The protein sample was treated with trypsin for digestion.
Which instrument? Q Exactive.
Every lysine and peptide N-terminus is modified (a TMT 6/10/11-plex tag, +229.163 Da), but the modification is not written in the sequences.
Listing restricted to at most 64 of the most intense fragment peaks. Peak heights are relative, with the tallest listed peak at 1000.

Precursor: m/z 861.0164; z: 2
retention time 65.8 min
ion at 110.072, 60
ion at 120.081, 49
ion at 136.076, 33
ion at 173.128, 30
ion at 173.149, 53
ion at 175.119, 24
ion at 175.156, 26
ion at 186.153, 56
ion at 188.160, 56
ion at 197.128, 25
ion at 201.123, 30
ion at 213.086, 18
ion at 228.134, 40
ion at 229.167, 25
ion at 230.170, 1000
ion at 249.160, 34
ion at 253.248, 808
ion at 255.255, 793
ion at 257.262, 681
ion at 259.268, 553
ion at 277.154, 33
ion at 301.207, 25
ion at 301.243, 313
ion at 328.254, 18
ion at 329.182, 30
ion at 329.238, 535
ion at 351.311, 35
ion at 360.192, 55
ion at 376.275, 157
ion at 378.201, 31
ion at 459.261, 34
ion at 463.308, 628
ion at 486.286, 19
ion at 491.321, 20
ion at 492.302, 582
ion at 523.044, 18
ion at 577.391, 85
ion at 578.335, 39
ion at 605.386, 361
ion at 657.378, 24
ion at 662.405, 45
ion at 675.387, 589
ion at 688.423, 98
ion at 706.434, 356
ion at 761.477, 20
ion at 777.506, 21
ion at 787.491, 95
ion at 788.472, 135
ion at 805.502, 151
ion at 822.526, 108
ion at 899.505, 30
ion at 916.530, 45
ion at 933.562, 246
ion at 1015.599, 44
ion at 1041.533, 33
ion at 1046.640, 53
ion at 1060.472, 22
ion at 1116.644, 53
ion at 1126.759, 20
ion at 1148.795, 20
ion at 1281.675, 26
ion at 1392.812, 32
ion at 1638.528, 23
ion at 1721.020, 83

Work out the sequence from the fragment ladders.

The precursor ion (m/z 861.0164, charge 2+) has a neutral mass of 1720.018 Da.

y ions: C-terminus first, starting mass water plus a proton (19.018):
y1 376.275: +357.257 = K(+229.16)
y2 463.308: +87.033 = S
y3 578.335: +115.027 = D
y4 675.387: +97.052 = P
y5 788.472: +113.085 = L/I
y6 916.530: +128.058 = Q
y7 1015.599: +99.069 = V
y8 1116.644: +101.045 = T
What is left from the last y ion to MH+: 604.38 = a stretch of undetermined residues

The b series is read from the N-terminus and starts from a proton (1.007):
b1 329.238: +328.231 = V with the terminal +229.16
b2 492.302: +163.064 = Y
b3 605.386: +113.084 = L/I
b4 706.434: +101.048 = T
b5 805.502: +99.068 = V
b6 933.562: +128.060 = Q
b7 1046.640: +113.078 = L/I

Assigned peptide VYITVQLPDSK, theoretical mass 1720.018 Da. The steps do not tell L from I, so the letters chosen there are not shown by the ladders.

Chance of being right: 99%
Fragment ions:
ion	m/z
immonium Y	136.076
int. TV-CO	173.128
int. TV	201.123
int. PD	213.086
int. VQ	228.134
whole tag	230.170
int. YI-CO	249.160
int. YI	277.154
a(1)	301.243
int. TVQ	329.182
b(1)	329.238
int. YIT-H2O	360.192
y(1)	376.275
int. YIT	378.201
y(2)	463.308
b(2)	492.302
a(3)	577.391
y(3)	578.335
b(3)	605.386
y(4)-H2O	657.378
y(4)	675.387
b(4)-H2O	688.423
b(4)	706.434
a(5)	777.506
b(5)-H2O	787.491
y(5)	788.472
b(5)	805.502
y(6)-NH3	899.505
y(6)	916.530
b(6)	933.562
y(7)	1015.599
b(7)	1046.640
y(8)	1116.644
precursor	1721.020